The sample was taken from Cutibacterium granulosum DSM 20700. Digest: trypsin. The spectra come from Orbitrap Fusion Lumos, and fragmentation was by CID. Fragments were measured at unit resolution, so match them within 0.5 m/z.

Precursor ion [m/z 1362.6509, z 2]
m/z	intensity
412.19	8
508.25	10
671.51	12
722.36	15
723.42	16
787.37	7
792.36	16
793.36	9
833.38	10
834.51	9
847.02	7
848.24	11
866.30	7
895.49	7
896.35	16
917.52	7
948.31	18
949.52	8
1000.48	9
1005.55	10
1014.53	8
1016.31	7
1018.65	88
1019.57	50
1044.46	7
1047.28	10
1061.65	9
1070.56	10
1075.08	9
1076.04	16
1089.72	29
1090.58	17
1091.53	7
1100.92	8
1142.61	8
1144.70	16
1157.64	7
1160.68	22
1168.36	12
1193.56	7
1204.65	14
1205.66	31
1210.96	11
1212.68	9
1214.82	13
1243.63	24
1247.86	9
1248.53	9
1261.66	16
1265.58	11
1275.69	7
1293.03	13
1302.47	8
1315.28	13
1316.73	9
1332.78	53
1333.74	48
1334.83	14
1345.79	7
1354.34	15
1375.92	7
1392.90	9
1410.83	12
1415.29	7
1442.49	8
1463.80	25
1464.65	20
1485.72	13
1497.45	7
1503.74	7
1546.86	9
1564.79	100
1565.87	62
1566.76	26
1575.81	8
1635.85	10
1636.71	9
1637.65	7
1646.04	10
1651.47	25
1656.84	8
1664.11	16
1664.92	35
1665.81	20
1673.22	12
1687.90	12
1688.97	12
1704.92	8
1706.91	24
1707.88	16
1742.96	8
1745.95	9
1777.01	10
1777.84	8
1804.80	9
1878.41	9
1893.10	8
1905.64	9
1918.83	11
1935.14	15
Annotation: y4 508.25 | y6 722.36 | b8 833.38 | y9 1018.65 | y9 isotope 1019.57 | b10-NH3 1044.46 | b10 1061.65 | y10 1089.72 | y10 isotope 1090.58 | b11-H2O 1142.61 | b11 1160.68 | y11 1204.65 | b12-H2O 1243.63 | b12 1261.66 | y12 1332.78 | y12 isotope 1333.74 | y13 1463.80 | y13 isotope 1464.65 | b14-NH3 1503.74 | y14-H2O 1546.86 | y14 1564.79 | y14 isotope 1565.87 | b15 1635.85 | b15 isotope 1636.71 | b16 1706.91 | b16 isotope 1707.88 | y16 1777.01 | y16 isotope 1777.84
First choice: FGGIDDIDDLVTMQDAPQATLDAFR
Posterior probability: 0.99
PTMs: none | Elemental formula: C118H182N30O42S | Calculated mass: 2723.2749 Da | Bonds covered: 11 of 24 | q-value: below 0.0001 | Observed mass: 2723.287 Da | Order taken from the database: F1-D8, P17-A19, T20-L21, D22-R25